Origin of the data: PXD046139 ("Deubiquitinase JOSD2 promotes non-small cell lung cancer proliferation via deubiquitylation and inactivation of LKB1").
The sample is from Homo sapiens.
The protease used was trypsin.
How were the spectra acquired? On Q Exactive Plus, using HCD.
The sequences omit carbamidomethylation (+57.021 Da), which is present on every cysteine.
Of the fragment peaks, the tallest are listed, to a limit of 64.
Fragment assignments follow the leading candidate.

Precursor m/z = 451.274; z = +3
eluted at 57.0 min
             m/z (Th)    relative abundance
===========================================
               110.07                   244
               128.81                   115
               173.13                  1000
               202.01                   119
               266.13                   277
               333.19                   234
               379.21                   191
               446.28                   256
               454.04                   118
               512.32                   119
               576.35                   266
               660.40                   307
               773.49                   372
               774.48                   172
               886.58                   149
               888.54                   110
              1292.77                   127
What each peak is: y3 +SAR 333.19 | y4 +L 446.28 | y6 +TL 660.40 | y7 +L 773.49 | y8 +L 886.58 | y9++ +H 512.32 | y11++ +GA 576.35 | b9-H2O 888.54 | a2 173.13 | int. GAH 266.13 | int. IGAH 379.21 | immonium H 110.07
Best candidate: SIGAHLLTLLSAR
Est. probability: 0.99
PTMs: none | Formula: C60H106N18O17 | Monoisotopic mass: 1350.7983 Da | Explained intensity: 84% | Backbone bonds with an ion: 7 of 12 | Source protein: Insulin receptor substrate 4 (IRS4, O14654) | Neutral mass: 1350.800 Da